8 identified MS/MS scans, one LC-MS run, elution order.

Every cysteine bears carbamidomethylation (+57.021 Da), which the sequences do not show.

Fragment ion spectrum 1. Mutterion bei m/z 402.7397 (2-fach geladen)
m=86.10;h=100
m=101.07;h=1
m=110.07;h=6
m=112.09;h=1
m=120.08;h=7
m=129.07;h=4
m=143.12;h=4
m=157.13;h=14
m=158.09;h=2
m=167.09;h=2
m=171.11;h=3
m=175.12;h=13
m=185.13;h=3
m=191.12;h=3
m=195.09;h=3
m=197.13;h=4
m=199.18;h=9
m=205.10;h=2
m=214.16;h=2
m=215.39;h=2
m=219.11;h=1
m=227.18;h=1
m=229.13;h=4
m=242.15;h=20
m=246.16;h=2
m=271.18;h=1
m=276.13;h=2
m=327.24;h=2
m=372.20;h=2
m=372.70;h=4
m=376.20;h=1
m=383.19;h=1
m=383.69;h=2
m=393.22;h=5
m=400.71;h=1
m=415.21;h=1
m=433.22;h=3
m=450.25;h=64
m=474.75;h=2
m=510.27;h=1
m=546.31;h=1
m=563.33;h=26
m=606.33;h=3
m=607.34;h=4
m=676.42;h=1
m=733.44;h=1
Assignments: 86.10 [L/I immonium] | 101.07 [a2] | 112.09 [R-17 immonium] | 120.08 [F immonium] | 129.07 [b2] | 143.12 [internal GL-28] | 158.09 [y1-17] | 171.11 [internal GL] | 175.12 [y1] | 191.12 [internal FA-28] | 199.18 [internal LI-28] | 205.10 [internal GF] | 214.16 [a3] | 219.11 [internal FA] | 227.18 [internal LI] | 229.13 [y2-17] | 242.15 [b3] | 246.16 [y2] | 276.13 [internal GFA] | 376.20 [y3-17] | 393.22 [y3] | 433.22 [y4-17] | 450.25 [y4] | 546.31 [y5-17] | 563.33 [y5] | 676.42 [y6] | 733.44 [y7]
Possible sequences: {"AGLIGFAR": "high, 99%"}
Molecular formula: C37H61N11O9 | Backbone bonds with an ion: 7 of 7 | Organism: Frankia alni | Stretches of unproven order: none

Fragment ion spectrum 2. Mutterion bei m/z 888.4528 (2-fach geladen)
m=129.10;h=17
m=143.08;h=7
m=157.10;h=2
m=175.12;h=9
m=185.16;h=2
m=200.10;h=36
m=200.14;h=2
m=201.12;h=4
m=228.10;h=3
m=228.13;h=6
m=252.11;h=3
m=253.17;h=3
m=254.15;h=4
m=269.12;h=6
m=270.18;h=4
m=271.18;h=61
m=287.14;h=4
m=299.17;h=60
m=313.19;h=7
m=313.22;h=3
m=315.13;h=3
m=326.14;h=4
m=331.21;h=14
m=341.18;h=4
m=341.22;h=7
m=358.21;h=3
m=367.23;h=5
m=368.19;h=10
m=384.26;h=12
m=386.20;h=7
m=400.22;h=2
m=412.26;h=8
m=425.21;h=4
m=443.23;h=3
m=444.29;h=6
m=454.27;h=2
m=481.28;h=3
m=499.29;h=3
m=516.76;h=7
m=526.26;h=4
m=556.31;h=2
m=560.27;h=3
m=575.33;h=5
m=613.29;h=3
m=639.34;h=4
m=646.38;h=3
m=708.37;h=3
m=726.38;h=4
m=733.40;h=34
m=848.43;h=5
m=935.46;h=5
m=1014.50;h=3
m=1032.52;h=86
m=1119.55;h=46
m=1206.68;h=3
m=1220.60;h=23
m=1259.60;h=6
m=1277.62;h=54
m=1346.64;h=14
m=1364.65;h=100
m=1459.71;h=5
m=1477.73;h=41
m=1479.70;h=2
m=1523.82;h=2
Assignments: 129.10 [internal GV-28] | 143.08 [b2] | 157.10 [internal GV] | 175.12 [y1] | 200.10 [b3] | 201.12 [internal IS] | 228.13 [internal AGV] | 270.18 [internal GVI] | 271.18 [a4] | 299.17 [b4] | 331.21 [y3] | 341.22 [internal AGVI] | 384.26 [a5] | 412.26 [b5] | 444.29 [y4] | 481.28 [b6-18] | 499.29 [b6] | 516.76 [y10^2] | 556.31 [b7] | 560.27 [y11^2] | 575.33 [y5] | 639.34 [b8-18] | 646.38 [y6] | 726.38 [b9-18] | 733.40 [y7] | 848.43 [y8] | 935.46 [y9] | 1014.50 [y10-18] | 1032.52 [y10] | 1119.55 [y11] | 1220.60 [y12] | 1259.60 [y13-18] | 1277.62 [y13] | 1346.64 [y14-18] | 1364.65 [y14] | 1459.71 [y15-18] | 1477.73 [y15]
Possible sequences: {"AAGVISGTSPSDSAMIGVR": "high, 99%"}
Molecular formula: C73H126N22O27S | Backbone bonds with an ion: 16 of 18 | Organism: Frankia alni | Stretches of unproven order: G17-V18

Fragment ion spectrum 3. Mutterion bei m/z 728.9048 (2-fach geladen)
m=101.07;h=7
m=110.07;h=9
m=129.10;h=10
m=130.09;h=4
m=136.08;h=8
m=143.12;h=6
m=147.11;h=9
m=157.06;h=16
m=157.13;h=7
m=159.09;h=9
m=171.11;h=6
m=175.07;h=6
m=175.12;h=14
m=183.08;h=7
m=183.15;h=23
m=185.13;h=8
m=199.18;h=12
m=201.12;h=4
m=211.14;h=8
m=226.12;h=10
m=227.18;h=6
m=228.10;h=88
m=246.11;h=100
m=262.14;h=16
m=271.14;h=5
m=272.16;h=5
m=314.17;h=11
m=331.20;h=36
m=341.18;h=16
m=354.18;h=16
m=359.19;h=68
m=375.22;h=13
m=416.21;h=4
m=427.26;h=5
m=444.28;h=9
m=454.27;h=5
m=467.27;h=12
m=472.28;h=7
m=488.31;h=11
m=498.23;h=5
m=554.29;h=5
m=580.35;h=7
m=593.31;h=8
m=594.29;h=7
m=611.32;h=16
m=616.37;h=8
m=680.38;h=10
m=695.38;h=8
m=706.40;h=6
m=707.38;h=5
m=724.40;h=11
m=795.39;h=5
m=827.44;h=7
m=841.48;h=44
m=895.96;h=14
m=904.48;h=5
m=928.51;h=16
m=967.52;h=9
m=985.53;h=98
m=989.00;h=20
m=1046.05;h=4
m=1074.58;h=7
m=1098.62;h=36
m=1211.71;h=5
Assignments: 101.07 [Q immonium] | 129.10 [y1-18] | 130.09 [y1-17] | 143.12 [internal IG-28] | 147.11 [y1] | 157.06 [b2-18] | 157.13 [internal AL-28] | 171.11 [internal IG] | 175.07 [b2] | 185.13 [internal AL] | 199.18 [internal LI-28] | 226.12 [internal PQ] | 227.18 [internal LI] | 228.10 [b3-18] | 246.11 [b3] | 262.14 [y2] | 272.16 [internal SAL] | 331.20 [a4] | 341.18 [b4-18] | 354.18 [internal PQQ] | 359.19 [b4] | 375.22 [y3] | 444.28 [a5] | 454.27 [b5-18] | 472.28 [b5] | 488.31 [y4] | 580.35 [internal PQQII] | 616.37 [y5] | 695.38 [b8-18] | 841.48 [y7] | 928.51 [y8] | 967.52 [y9-18] | 985.53 [y9] | 1098.62 [y10]
Possible sequences: {"SSALIGSPQQIIDK": "high, 99%"}
Molecular formula: C63H109N17O22 | Backbone bonds with an ion: 11 of 13 | Organism: Frankia alni | Stretches of unproven order: P8-Q9

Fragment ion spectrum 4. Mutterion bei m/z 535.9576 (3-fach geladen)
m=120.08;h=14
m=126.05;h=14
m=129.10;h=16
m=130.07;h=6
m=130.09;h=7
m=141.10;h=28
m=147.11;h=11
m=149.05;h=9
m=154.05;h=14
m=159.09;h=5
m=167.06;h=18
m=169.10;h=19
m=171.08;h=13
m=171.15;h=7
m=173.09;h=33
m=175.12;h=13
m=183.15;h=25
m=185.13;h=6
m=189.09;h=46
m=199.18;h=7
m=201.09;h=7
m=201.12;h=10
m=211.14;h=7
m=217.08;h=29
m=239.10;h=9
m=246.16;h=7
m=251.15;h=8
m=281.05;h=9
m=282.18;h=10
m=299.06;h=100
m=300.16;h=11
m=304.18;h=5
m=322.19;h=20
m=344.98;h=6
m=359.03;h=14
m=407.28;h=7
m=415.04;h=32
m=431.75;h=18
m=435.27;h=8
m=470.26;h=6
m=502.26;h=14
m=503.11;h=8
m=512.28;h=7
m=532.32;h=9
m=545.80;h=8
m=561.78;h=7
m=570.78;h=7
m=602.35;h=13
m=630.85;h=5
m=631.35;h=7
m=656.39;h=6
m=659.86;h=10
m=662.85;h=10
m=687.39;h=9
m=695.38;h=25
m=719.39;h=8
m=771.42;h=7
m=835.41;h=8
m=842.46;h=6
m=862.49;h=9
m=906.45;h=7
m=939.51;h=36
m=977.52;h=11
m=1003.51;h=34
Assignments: 141.10 [a2] | 159.09 [W immonium] | 169.10 [b2] | 175.12 [y1] | 282.18 [b3] | 470.26 [y8-64^2] | 502.26 [y8^2] | 561.78 [y9-18^2] | 570.78 [y9^2] | 630.85 [y11-64^2] | 631.35 [y11-64^2 isotope] | 656.39 [y5-64] | 662.85 [y11^2] | 687.39 [y12-64^2] | 719.39 [y12^2] | 771.42 [y6-64] | 835.41 [y6] | 842.46 [y7-64] | 906.45 [y7] | 939.51 [y8-64] | 1003.51 [y8]
Possible sequences: {"APIALHPADVM[Oxidation]LWR": "high, 99%"}
Molecular formula: C74H116N20O18S | Backbone bonds with an ion: 7 of 13 | Organism: Frankia alni | Stretches of unproven order: A1-P2, A4-L5, D9-W13

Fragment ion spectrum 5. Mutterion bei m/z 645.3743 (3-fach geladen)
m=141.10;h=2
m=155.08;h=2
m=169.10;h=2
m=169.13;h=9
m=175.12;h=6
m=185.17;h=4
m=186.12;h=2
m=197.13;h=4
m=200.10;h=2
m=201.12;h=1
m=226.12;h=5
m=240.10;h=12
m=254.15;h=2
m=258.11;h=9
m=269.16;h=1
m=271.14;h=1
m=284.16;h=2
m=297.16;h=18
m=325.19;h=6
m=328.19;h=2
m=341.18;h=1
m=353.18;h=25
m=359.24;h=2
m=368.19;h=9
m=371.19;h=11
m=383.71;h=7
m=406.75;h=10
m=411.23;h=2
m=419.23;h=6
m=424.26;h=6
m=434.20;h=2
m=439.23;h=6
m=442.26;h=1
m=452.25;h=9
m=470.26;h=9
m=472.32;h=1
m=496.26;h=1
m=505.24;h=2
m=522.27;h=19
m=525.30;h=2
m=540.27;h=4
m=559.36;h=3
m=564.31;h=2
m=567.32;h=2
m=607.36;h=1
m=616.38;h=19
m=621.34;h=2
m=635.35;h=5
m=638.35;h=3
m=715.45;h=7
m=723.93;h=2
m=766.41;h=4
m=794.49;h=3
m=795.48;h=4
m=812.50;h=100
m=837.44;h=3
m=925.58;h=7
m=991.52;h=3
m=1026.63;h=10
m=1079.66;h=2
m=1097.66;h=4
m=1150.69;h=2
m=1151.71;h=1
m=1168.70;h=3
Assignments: 141.10 [internal PA-28] | 169.10 [internal PA] | 169.13 [internal VP-28] | 175.12 [y1] | 197.13 [internal VP] | 200.10 [internal AQ] | 201.12 [internal SI] | 240.10 [b2-18] | 254.15 [internal PVG] | 258.11 [b2] | 271.14 [internal AQA] | 297.16 [internal PAQ] | 341.18 [internal PVGS] | 353.18 [b3-18] | 359.24 [y3] | 368.19 [internal PAQA] | 371.19 [b3] | 406.75 [y8^2] | 439.23 [internal PAQAA] | 442.26 [a4] | 452.25 [b4-18] | 470.26 [b4] | 472.32 [y4] | 525.30 [internal PVGSIA] | 540.27 [internal PAQAAT] | 559.36 [y5] | 567.32 [b5] | 616.38 [y6] | 638.35 [b6] | 715.45 [y7] | 723.93 [y15-18^2] | 766.41 [b7] | 794.49 [y8-18] | 795.48 [y8-17] | 812.50 [y8] | 925.58 [y9] | 991.52 [b10-18] | 1026.63 [y10] | 1079.66 [y11-18] | 1097.66 [y11] | 1150.69 [y12-18] | 1168.70 [y12]
Possible sequences: {"EQLVPAQAATLPVGSIALR": "high, 99%"}
Molecular formula: C86H148N24O26 | Backbone bonds with an ion: 16 of 18 | Organism: Frankia alni | Stretches of unproven order: E1-Q2, A17-L18

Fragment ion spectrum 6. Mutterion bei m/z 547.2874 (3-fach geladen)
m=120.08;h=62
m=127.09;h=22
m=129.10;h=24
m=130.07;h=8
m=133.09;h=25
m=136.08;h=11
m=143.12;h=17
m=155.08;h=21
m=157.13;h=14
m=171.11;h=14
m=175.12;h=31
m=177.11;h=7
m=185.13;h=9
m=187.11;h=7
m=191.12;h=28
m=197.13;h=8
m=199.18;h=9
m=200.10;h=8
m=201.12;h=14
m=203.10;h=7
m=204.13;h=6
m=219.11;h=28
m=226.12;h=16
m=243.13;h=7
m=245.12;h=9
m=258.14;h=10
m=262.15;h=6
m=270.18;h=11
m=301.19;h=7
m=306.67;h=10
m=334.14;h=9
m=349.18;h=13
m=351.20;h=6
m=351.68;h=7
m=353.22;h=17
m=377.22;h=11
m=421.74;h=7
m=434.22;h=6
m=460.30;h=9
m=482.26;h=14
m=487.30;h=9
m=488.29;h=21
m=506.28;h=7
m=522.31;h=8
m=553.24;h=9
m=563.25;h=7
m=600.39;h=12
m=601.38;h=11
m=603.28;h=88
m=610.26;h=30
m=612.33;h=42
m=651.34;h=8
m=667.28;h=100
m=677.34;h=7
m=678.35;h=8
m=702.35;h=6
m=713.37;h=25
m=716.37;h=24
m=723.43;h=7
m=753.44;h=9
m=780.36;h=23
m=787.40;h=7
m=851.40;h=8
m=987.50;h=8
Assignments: 120.08 [F immonium] | 175.12 [y1] | 191.12 [a2] | 219.11 [b2] | 245.12 [y2-17] | 262.15 [y2] | 270.18 [internal LGV] | 334.14 [y7^2] | 349.18 [y3] | 488.29 [b5] | 553.24 [y5] | 601.38 [b6] | 603.28 [y7-64] | 610.26 [y6] | 667.28 [y7] | 716.37 [y8-64] | 780.36 [y8] | 851.40 [y9]
Possible sequences: {"FALGVLSTALGGGM[Oxidation]SSR": "high, 99%"}
Molecular formula: C70H118N20O23S | Backbone bonds with an ion: 11 of 16 | Organism: Frankia alni | Stretches of unproven order: F1-A2, L3-V5, S7-T8, G13-M14

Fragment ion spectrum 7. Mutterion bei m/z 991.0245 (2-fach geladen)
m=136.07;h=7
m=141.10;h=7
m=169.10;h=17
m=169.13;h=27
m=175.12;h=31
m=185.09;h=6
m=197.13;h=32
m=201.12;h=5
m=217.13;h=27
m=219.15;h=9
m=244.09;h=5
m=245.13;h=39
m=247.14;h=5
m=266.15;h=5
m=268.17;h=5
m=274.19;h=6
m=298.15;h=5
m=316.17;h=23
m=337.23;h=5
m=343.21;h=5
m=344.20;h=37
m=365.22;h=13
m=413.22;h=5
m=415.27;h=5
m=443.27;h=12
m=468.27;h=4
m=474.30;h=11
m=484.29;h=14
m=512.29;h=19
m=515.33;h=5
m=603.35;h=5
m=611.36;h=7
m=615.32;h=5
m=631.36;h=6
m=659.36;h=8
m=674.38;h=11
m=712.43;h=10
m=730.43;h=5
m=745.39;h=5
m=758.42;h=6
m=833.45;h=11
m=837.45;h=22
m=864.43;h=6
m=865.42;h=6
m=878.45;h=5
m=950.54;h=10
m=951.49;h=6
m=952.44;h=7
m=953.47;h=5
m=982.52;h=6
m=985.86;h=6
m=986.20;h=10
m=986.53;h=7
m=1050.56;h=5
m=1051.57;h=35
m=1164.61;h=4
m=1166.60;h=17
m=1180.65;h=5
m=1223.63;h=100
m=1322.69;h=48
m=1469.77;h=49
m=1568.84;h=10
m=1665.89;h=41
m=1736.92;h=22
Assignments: 136.07 [Y immonium] | 141.10 [internal PA-28] | 169.10 [internal PA] | 169.13 [internal PV-28] | 175.12 [y1] | 197.13 [internal PV] | 201.12 [internal TV] | 217.13 [a2] | 219.15 [internal VF-28] | 245.13 [b2] | 247.14 [internal VF] | 266.15 [internal PAP] | 268.17 [internal APV] | 274.19 [y2] | 298.15 [b3-18] | 316.17 [b3] | 344.20 [internal PVF] | 365.22 [internal PAPV] | 413.22 [b4] | 443.27 [internal PVFV] | 474.30 [y4] | 484.29 [a5] | 512.29 [b5] | 603.35 [y5] | 611.36 [internal PAPVFV] | 615.32 [internal PVFVGD] | 631.36 [a6] | 659.36 [b6] | 674.38 [y6] | 730.43 [a7] | 758.42 [b7] | 833.45 [y15^2] | 837.45 [y7] | 950.54 [y8] | 982.52 [precursor-17^2] | 1051.57 [y9] | 1166.60 [y10] | 1223.63 [y11] | 1322.69 [y12] | 1469.77 [y13] | 1568.84 [y14] | 1665.89 [y15] | 1736.92 [y16]
Possible sequences: {"FPAPVFVGDTLYAETVVR": "high, 99%"}
Molecular formula: C94H141N21O26 | Backbone bonds with an ion: 15 of 17 | Organism: Frankia alni | Stretches of unproven order: F1-P2, T15-V16

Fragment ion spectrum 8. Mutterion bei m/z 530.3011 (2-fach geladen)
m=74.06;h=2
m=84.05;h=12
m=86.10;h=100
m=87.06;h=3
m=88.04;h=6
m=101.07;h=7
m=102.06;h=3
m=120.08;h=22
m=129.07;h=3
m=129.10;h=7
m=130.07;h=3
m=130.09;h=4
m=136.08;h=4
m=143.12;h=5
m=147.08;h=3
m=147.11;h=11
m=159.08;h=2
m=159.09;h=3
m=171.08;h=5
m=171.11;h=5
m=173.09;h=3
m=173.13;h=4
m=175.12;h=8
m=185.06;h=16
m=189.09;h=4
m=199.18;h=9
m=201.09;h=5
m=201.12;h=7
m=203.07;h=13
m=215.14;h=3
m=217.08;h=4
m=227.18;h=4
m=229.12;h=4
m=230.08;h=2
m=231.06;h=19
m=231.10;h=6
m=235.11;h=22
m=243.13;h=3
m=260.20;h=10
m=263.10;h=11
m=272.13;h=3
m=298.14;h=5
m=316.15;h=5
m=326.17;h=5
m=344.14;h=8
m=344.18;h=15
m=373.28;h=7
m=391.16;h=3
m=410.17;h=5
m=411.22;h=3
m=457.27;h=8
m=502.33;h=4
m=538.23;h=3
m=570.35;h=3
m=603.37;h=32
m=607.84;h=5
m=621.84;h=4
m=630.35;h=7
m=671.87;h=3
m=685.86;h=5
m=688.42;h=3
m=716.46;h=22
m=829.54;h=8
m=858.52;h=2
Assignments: 74.06 [T immonium] | 84.05 [E-18 immonium] | 86.10 [L/I immonium] | 88.04 [a1] | 102.06 [E immonium] | 129.10 [y1-18] | 130.09 [y1-17] | 147.11 [y1] | 199.18 [internal LI-28] | 201.12 [internal DL-28] | 203.07 [a2] | 215.14 [internal IT] | 227.18 [internal LI] | 229.12 [internal DL] | 231.06 [b2] | 231.10 [internal TE] | 243.13 [internal EL] | 260.20 [y2] | 316.15 [a3] | 326.17 [internal ITE-18] | 344.14 [b3] | 344.18 [internal ITE] | 373.28 [y3] | 457.27 [internal LITE] | 502.33 [y4] | 603.37 [y5] | 716.46 [y6] | 829.54 [y7]
Possible sequences: {"DDLITELLK": "high, 99%"}
Molecular formula: C47H82N10O17 | Backbone bonds with an ion: 7 of 8 | Organism: Frankia alni | Stretches of unproven order: none

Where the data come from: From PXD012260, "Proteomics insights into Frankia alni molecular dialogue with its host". organism=Frankia alni ACN14a. Recorded for this sample: strain: ACN14a. enzyme=trypsin. The instrument used was Q Exactive.